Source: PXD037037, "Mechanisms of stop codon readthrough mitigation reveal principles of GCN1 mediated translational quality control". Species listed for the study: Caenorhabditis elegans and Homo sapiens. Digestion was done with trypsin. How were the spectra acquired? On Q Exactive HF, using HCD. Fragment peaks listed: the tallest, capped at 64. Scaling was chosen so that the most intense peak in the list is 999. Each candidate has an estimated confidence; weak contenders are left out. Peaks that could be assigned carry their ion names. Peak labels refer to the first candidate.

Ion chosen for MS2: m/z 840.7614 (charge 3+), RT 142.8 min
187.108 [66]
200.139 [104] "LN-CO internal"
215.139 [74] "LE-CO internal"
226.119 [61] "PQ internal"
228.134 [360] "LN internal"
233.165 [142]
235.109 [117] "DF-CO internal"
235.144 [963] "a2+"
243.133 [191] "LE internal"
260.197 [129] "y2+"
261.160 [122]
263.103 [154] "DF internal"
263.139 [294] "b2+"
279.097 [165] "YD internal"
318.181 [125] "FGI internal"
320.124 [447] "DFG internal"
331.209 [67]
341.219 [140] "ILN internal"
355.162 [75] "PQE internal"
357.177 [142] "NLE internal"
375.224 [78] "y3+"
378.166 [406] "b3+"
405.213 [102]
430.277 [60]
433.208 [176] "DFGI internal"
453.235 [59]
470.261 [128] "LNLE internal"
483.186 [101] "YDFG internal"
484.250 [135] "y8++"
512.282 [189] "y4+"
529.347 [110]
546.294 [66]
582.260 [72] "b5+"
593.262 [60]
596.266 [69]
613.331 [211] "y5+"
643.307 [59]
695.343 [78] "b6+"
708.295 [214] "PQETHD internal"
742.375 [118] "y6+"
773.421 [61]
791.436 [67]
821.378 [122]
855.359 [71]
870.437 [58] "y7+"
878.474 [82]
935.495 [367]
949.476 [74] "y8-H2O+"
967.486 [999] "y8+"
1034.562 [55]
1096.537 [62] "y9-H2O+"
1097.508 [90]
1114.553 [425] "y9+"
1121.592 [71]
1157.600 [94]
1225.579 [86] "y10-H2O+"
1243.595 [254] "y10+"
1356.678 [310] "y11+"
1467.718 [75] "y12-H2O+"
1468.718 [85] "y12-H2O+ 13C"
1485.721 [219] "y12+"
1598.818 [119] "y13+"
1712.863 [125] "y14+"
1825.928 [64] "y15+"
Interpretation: VYDFGILNLELEFPQETHDLK
Confidence: 99%
Modifications: none
Formula: C117H174N26O36
Precursor error: +1.6 ppm
Share of listed intensity explained: 80%
Cleavages seen: 17 of 20
Observed mass: 2519.262 Da